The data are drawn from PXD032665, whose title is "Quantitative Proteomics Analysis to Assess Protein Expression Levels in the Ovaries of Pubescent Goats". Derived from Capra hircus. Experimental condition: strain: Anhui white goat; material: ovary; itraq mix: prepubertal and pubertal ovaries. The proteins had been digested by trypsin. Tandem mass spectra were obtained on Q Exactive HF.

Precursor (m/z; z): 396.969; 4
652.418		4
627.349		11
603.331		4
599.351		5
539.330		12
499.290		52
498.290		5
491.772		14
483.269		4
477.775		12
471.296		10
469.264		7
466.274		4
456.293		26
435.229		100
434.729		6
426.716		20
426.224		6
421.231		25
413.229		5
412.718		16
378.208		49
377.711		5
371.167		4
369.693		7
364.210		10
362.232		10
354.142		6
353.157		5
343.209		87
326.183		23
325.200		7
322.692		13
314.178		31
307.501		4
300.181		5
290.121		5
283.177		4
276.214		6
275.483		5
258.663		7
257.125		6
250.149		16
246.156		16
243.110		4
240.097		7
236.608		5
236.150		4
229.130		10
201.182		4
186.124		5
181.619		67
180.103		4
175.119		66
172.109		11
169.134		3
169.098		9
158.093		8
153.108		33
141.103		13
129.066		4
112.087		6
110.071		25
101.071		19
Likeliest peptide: (itraq8)-H(cam)QQNIM(ox)IPAR - probable, 90%
Chemical formula: C60[13C]7H113N22[15N]O19S | Calculated monoisotopic mass: 1583.8509 Da | Explained intensity: 69% | Precursor neutral mass: 1583.847 Da | Residues the ladder does not order: none
Matched peaks:
652.418		4 y6-CH4SO
627.349		11 b2
603.331		4 y5
599.351		5 a2
539.330		12 y5-CH4SO
499.290		52 b1
498.290		5 ?
491.772		14 b5++
483.269		4 ?
477.775		12 ?
471.296		10 a1
469.264		7 ?
466.274		4 ?
456.293		26 y4
435.229		100 b4++
434.729		6 ?
426.716		20 b4-NH3++
426.224		6 b4-H2O++
421.231		25 ?
413.229		5 ?
412.718		16 ?
378.208		49 b3++
377.711		5 ?
371.167		4 internal QQN
369.693		7 b3-NH3++
364.210		10 ?
362.232		10 ?
354.142		6 ?
353.157		5 ?
343.209		87 y3
326.183		23 y3-NH3
325.200		7 y3-H2O
322.692		13 ?
314.178		31 b2++
307.501		4 ?
300.181		5 ?
290.121		5 ?
283.177		4 ?
276.214		6 ?
275.483		5 ?
258.663		7 ?
257.125		6 internal QQ
250.149		16 b1++
246.156		16 y2
243.110		4 internal QN
240.097		7 ?
236.608		5 ?
236.150		4 ?
229.130		10 y2-NH3
201.182		4 ?
186.124		5 ?
181.619		67 ?
180.103		4 ?
175.119		66 y1
172.109		11 y3++
169.134		3 ?
169.098		9 internal PA
158.093		8 y1-NH3
153.108		33 ?
141.103		13 internal PA-CO
129.066		4 ?
112.087		6 imm R-NH3
110.071		25 imm H
101.071		19 imm Q